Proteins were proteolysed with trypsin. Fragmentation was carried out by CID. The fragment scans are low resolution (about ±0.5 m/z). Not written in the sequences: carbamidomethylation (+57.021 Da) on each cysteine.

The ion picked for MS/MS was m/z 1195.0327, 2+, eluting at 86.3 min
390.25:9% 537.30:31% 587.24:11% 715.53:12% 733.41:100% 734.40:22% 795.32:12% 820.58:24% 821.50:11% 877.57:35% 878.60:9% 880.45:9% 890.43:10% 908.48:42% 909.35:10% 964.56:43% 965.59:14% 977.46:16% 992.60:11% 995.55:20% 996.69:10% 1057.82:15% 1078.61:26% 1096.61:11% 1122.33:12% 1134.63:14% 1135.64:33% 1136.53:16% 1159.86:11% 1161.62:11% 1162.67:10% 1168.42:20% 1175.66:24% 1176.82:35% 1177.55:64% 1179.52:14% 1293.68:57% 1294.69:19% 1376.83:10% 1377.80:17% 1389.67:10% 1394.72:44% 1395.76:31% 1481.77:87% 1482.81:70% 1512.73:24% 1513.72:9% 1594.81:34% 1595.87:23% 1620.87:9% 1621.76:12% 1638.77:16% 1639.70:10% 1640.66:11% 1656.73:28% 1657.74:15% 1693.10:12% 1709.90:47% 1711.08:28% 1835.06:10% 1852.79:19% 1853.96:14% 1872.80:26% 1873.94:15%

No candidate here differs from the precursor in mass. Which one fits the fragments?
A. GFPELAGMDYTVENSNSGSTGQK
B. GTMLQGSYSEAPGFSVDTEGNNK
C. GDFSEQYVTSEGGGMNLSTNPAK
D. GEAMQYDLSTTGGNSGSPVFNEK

Selected: D, GEAMQYDLSTTGGNSGSPVFNEK.

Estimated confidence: 99%
Ions assigned:
mz,ion
390.25,y3
537.30,y4
715.53,y6-H2O
733.41,y6
734.40,y6 iso1
795.32,b7
820.58,y7
821.50,y7 iso1
877.57,y8
878.60,y8 iso1
880.45,a8
890.43,b8-H2O
908.48,b8
909.35,b8 iso1
964.56,y9
965.59,y9 iso1
977.46,b9-H2O
995.55,b9
996.69,b9 iso1
1078.61,y10
1096.61,b10
1135.64,y11
1136.53,y11 iso1
1175.66,y12-NH3
1179.52,b11-H2O
1293.68,y13
1294.69,y13 iso1
1377.80,y14-NH3
1394.72,y14
1395.76,y14 iso1
1481.77,y15
1482.81,y15 iso1
1512.73,b15
1513.72,b15 iso1
1594.81,y16
1595.87,y16 iso1
1638.77,b17-H2O
1656.73,b17
1657.74,b17 iso1
1709.90,y17
1711.08,y17 iso1
1852.79,b19
1853.96,b19 iso1
1872.80,y18
1873.94,y18 iso1